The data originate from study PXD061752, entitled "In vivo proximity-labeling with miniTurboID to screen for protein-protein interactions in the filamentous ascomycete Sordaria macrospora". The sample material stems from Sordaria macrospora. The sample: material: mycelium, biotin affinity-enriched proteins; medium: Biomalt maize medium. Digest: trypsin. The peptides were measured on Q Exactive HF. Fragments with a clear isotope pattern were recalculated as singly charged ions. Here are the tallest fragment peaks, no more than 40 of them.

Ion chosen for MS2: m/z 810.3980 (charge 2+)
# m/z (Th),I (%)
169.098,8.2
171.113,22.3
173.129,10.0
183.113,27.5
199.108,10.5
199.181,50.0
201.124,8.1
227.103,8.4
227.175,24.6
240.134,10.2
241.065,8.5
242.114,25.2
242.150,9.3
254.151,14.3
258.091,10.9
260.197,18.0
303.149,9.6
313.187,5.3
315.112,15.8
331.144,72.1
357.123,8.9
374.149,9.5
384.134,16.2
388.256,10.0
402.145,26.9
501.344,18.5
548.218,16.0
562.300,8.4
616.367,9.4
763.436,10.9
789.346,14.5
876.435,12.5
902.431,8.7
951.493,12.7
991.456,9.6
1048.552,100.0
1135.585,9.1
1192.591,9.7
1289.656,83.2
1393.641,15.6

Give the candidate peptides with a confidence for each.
{"AVC(cam)PGSPGMFDIQIK": "almost certain, 99%"}

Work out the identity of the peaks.
- 260.197: y2
- 388.256: y3
- 501.344: y4
- 616.367: y5
- 763.436: y6
- 951.493: y8
- 1048.552: y9
- 1135.585: y10
- 1289.656: y12
- 171.113: b2
- 331.144: b3
- 303.149: a3
- 242.114: int(PGS)
- 242.150: int(IQ)
- 258.091: int(C(cam)P)
- 315.112: int(C(cam)PG)
- 402.145: int(C(cam)PGS)
- 548.218: int(PGMFD)

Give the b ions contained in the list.
b2 and b3.